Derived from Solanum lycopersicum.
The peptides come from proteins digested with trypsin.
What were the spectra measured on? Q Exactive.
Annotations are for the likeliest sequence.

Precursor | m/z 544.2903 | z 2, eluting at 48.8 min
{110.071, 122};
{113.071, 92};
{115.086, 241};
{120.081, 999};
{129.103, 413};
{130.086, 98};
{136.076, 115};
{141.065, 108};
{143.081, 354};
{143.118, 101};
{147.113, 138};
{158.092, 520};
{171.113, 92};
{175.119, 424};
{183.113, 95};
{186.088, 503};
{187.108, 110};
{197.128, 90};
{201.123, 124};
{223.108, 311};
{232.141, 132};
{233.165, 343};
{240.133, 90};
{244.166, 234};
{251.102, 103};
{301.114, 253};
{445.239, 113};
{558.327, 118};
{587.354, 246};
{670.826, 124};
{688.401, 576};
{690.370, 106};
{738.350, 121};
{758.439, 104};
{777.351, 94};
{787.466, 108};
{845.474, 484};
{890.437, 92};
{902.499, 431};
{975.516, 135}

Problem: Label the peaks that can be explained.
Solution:
m/z 175.119: y1
m/z 232.141: y2
m/z 587.354: y5
m/z 688.401: y6
m/z 787.466: y7
m/z 902.499: y8
m/z 186.088: b2
m/z 301.114: b3
m/z 158.092: a2

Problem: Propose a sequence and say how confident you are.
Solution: NADVTLIEGR
ID confidence: 99%
Likely interfering peptide: AAVSSLINSPK (2+), giving b2 143.081, y1 147.113, y2 244.166, y4 445.239, y5 558.327, y7 758.439, y8 845.474